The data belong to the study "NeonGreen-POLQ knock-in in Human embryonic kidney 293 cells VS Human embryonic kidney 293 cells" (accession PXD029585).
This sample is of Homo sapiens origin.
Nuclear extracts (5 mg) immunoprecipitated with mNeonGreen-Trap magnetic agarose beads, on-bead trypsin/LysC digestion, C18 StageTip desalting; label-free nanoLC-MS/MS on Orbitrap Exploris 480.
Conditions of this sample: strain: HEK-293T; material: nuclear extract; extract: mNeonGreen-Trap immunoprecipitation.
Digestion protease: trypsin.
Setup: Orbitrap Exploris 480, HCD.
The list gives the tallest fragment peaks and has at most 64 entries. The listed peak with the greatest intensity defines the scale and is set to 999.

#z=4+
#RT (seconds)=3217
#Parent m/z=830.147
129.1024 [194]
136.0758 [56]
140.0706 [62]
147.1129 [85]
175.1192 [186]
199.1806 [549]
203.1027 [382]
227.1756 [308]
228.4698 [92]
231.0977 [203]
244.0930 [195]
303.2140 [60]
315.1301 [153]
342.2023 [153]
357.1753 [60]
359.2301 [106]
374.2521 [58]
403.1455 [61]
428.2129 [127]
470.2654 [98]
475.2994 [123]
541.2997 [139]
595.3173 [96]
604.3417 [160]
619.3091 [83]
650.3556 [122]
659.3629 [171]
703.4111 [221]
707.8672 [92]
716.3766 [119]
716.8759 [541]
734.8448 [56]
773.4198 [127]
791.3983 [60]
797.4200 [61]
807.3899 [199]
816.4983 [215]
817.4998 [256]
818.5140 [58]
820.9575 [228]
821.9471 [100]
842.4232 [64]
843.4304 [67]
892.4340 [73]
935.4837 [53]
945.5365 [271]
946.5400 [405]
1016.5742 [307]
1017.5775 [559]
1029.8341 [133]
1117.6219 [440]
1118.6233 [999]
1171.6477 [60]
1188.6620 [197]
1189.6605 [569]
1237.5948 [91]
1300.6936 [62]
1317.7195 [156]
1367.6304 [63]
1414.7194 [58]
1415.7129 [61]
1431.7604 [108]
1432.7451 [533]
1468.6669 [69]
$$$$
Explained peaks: 147.1129: y1, 595.3173: y5, 807.3899: y7, 935.4837: y8, 1367.6304: y12, 1468.6669: y13, 734.8448: y13++, 1029.8341: y28+++, 231.0977: b2, 403.1455: b4, 129.1024: y1-H2O, 203.1027: a2
ID: TEGDLQGDHQKEVALDITSSEEKPDVSFDK
Confidence in the match: 90%
Elemental formula: C140H221N37O56
Observed mass: 3316.559 Da
Order not fixed by the main ion series: T1-E2, G3-D4, L5-I17, S19-E22, P24-D25, V26-D29